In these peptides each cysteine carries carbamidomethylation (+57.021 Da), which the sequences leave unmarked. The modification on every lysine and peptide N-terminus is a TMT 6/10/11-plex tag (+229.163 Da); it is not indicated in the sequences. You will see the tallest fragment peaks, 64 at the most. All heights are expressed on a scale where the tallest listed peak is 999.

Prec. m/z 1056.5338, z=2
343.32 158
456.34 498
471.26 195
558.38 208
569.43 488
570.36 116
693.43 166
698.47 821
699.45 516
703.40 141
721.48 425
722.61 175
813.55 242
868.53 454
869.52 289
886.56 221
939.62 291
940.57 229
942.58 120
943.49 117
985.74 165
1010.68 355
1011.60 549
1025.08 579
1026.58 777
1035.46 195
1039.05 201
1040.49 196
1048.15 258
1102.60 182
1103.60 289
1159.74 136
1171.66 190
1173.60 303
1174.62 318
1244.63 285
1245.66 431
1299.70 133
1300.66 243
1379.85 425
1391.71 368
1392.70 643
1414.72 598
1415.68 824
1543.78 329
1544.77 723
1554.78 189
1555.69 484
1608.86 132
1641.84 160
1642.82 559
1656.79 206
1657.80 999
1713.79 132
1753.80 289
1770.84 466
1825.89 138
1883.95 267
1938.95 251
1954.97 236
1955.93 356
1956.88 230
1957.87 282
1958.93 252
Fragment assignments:
456.34 → y4
569.43 → y5
698.47 → y6
813.55 → y7
942.58 → y8
1102.60 → y9
1173.60 → y10
1244.63 → y11
1391.71 → y12
1554.78 → y13
1641.84 → y14
343.32 → b1
471.26 → b2
558.38 → b3
721.48 → b4
868.53 → b5
939.62 → b6
1010.68 → b7
1299.70 → b9
1414.72 → b10
1543.78 → b11
1656.79 → b12
1753.80 → b13
703.40 → b4-H2O
693.43 → a4
570.36 → y5 13C
722.61 → b4 13C
869.52 → b5 13C
Candidates:
1. LQSYFAACEDEIPAIR: 99%
Modifications: only the fixed ones
Chemical formula: C91[13C]4H147N22[15N]O29S
Theoretical neutral mass: 2111.0560 Da
Bonds covered: 13 of 15
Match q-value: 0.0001
Order not fixed by the main ion series: A14-R16

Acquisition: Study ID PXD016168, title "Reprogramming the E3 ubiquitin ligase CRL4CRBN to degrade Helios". Taxon: Homo sapiens. The sample: run type: fraction series; strain: Jurkat; material: cells; health: T-cell acute lymphoblastic leukemia cell line; time: 4 hours; tmt channels: vehicle (DMSO) x3, ALV1 1 µM, ALV2 1 µM; fraction: 10. The protease used was trypsin. Instrument: Orbitrap Fusion Lumos; fragmentation: CID. Fragment m/z values are accurate only to about 0.5.